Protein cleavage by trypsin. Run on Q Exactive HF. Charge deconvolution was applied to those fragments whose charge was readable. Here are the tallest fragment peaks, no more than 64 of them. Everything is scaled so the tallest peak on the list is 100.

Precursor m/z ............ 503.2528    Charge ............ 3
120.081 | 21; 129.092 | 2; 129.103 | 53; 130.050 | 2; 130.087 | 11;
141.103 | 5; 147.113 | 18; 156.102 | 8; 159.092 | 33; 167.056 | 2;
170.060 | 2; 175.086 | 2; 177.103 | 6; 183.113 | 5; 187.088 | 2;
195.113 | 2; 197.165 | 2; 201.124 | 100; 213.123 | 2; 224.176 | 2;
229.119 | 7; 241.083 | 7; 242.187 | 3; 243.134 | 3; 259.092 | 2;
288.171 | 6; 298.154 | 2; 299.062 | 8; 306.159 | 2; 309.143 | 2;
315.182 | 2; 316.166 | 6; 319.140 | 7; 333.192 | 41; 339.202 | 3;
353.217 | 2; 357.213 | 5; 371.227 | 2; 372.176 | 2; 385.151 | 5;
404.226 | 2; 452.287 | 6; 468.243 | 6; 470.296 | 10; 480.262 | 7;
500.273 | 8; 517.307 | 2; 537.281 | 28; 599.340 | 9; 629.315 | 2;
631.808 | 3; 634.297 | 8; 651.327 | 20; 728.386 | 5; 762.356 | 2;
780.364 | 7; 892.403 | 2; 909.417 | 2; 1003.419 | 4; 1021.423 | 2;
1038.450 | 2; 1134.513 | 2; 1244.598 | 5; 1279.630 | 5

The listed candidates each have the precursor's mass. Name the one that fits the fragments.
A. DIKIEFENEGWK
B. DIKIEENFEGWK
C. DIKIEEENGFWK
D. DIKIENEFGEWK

Option C.

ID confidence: 99%
Labelled peaks:
ion	m/z
imm. F	120.081
y1-H2O	129.103
y1-NH3	130.087
y1	147.113
imm. W	159.092
a2	201.124
b2	229.119
int EE-H2O	241.083
int IK	242.187
int IE	243.134
int EE	259.092
y2-H2O	315.182
y2-NH3	316.166
int NGF	319.140
y2	333.192
b3-H2O	339.202
int KIE-H2O	353.217
b3	357.213
int KIE	371.227
int IEE	372.176
b4-H2O	452.287
b4	470.296
y3	480.262
int KIEE	500.273
y4	537.281
b5	599.340
y10-NH3++	631.808
y5-NH3	634.297
y5	651.327
b6	728.386
y6-H2O	762.356
y6	780.364
y7	909.417
y8-NH3	1021.423
y8	1038.450
y9-NH3	1134.513
y10	1279.630